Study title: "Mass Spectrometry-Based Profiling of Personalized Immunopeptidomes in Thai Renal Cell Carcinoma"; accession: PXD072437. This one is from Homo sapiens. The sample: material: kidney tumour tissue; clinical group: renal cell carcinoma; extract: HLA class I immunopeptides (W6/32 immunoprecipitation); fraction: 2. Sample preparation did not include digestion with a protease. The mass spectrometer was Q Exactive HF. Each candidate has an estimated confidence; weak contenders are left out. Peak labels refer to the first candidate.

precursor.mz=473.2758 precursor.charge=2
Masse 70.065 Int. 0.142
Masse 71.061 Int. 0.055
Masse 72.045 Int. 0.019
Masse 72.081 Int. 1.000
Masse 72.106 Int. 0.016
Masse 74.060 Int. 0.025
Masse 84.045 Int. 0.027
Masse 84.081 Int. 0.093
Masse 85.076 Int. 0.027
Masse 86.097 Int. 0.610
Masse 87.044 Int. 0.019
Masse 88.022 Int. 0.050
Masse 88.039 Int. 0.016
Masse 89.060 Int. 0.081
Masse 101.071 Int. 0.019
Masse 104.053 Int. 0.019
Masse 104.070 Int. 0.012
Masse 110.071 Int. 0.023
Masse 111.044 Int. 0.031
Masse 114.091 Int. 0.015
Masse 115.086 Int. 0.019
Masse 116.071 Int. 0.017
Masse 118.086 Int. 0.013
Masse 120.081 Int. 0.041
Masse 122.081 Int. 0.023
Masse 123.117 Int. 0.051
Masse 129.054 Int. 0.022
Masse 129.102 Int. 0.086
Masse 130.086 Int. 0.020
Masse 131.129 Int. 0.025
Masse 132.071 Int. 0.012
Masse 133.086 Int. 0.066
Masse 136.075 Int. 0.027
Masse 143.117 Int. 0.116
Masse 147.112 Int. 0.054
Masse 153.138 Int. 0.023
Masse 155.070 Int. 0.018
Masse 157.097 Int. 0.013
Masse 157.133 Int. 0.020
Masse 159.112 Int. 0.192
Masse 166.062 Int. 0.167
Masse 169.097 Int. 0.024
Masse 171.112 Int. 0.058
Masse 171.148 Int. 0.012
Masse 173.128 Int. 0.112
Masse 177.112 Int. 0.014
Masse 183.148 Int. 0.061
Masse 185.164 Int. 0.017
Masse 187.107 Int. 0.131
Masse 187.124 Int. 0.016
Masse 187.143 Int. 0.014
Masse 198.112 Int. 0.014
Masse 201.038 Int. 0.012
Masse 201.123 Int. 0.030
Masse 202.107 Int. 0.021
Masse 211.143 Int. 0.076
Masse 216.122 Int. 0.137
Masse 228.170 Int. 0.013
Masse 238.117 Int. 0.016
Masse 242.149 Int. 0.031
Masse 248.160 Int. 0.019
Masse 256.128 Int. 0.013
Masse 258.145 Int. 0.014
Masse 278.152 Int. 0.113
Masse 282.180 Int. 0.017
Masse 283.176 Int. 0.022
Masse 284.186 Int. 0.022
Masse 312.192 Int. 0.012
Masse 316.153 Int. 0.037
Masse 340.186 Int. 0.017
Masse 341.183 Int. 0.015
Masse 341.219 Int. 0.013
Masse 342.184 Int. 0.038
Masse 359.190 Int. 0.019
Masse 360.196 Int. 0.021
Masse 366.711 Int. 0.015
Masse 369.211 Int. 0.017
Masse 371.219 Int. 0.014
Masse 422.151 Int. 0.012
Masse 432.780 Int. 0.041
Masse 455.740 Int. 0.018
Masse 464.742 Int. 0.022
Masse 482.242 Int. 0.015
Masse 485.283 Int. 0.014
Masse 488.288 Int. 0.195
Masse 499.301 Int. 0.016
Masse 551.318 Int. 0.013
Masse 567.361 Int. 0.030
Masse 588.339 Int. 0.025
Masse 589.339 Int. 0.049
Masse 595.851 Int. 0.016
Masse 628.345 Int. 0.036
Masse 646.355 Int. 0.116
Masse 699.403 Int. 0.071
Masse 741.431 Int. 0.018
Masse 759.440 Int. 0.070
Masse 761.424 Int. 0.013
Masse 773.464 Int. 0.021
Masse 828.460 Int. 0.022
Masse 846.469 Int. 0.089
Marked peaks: [(147.112, "y1"), (278.152, "y2"), (488.288, "y4"), (589.339, "y5"), (646.355, "y6"), (759.440, "y7"), (846.469, "y8"), (187.107, "b2"), (129.102, "y1-H2O"), (130.086, "y1-NH3"), (628.345, "y6-H2O"), (741.431, "y7-H2O"), (371.219, "y7-H2O++"), (828.460, "y8-H2O"), (169.097, "b2-H2O"), (282.180, "b3-H2O"), (159.112, "a2"), (143.117, "LG-CO internal"), (171.112, "LG internal"), (173.128, "SL-CO internal"), (183.148, "PI-CO internal"), (201.123, "SL internal"), (211.143, "PI internal"), (238.117, "GTP-H2O internal"), (256.128, "GTP internal"), (258.145, "SLG internal"), (312.192, "TPI internal"), (342.184, "PIM internal"), (359.190, "SLGT internal"), (369.211, "LGTP internal"), (70.065, "Imm-P"), (72.081, "Imm-V"), (74.060, "Imm-T"), (84.081, "Imm-K-NH3"), (86.097, "Imm-L/I"), (104.053, "Imm-M")]
Candidate: VSLGTPIMK
Reliability: 99%
Modifications: none; Molecular formula: C42H76N10O12S; Theoretical neutral mass: 944.5365 Da; Error: +0.6 ppm; Backbone bonds with an ion: 7 of 8; Source protein: Protein ECT2 (ECT2, Q9H8V3); Protein positions: 231-239; Taxon: Homo sapiens